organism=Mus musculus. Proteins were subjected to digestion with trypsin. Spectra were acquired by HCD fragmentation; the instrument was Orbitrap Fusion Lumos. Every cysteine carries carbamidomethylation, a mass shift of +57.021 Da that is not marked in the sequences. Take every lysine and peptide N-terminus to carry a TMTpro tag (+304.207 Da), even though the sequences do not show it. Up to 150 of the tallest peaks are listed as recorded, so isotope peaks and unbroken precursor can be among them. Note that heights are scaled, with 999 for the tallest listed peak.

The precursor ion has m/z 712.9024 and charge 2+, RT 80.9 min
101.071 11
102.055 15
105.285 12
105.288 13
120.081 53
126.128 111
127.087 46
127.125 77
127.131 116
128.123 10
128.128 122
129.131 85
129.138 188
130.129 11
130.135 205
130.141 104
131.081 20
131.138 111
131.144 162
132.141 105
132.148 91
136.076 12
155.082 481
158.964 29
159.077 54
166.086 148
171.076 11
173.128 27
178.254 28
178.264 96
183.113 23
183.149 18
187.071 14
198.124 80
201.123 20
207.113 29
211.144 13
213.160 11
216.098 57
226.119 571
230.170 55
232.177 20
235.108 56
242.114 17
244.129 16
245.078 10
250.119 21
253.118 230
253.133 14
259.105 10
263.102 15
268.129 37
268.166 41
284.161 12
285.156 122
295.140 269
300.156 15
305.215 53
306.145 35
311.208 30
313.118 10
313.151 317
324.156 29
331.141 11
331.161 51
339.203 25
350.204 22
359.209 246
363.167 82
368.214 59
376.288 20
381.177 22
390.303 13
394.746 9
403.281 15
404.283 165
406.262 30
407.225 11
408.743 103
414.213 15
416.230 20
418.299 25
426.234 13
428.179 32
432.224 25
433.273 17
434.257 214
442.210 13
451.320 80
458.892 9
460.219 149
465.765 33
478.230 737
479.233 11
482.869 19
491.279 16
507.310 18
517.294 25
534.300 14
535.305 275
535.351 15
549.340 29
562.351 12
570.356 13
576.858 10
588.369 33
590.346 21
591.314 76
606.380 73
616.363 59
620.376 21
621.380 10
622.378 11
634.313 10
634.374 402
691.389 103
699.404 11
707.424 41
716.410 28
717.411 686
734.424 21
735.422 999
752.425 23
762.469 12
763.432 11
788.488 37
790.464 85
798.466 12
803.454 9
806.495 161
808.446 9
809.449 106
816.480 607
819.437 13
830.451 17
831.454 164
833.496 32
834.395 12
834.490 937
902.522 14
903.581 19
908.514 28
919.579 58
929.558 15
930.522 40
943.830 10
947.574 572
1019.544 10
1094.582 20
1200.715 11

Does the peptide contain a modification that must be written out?
No.

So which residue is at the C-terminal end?
Residue: phenylalanine (F).

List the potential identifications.
- ETVTVLPGASF | 99%

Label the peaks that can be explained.
166.086 = y_1 | 253.118 = y_2 | 324.156 = y_3 | 381.177 = y_4 | 478.230 = y_5 | 591.314 = y_6 | 434.257 = b_1 | 535.305 = b_2 | 634.374 = b_3 | 735.422 = b_4 | 834.490 = b_5 | 947.574 = b_6 | 235.108 = y_2-H2O | 306.145 = y_3-H2O | 363.167 = y_4-H2O | 460.219 = y_5-H2O | 517.294 = b_2-H2O | 616.363 = b_3-H2O | 717.411 = b_4-H2O | 816.480 = b_5-H2O | 929.558 = b_6-H2O | 406.262 = a_1 | 507.310 = a_2 | 606.380 = a_3 | 707.424 = a_4 | 806.495 = a_5 | 919.579 = a_6 | 127.087 = int. PG-CO | 131.081 = int. AS-CO | 155.082 = int. PG | 159.077 = int. AS | 173.128 = int. TV-CO | 183.113 = int. TV-H2O | 183.149 = int. LP-CO | 201.123 = int. TV | 211.144 = int. LP | 213.160 = int. VL | 216.098 = int. GAS | 226.119 = int. PGA | 268.166 = int. LPG | 313.151 = int. PGAS | 339.203 = int. LPGA | 102.055 = imm. E | 120.081 = imm. F | 305.215 = whole tag | 126.128 = reporter | 127.125 = reporter | 127.131 = reporter | 128.123 = reporter | 128.128 = reporter | 129.131 = reporter | 129.138 = reporter | 130.129 = reporter | 130.135 = reporter | 130.141 = reporter | 131.138 = reporter | 131.144 = reporter | 132.141 = reporter | 132.148 = reporter | 479.233 = y_5 13C

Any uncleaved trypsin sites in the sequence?
No, none.

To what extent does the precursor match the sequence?
Using the theoretical m/z of 712.9014, one obtains an error of +1.3 ppm.

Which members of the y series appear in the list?
y1, y2, y3, y4, y5 and y6.

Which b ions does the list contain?
b1, b2, b3, b4, b5 and b6.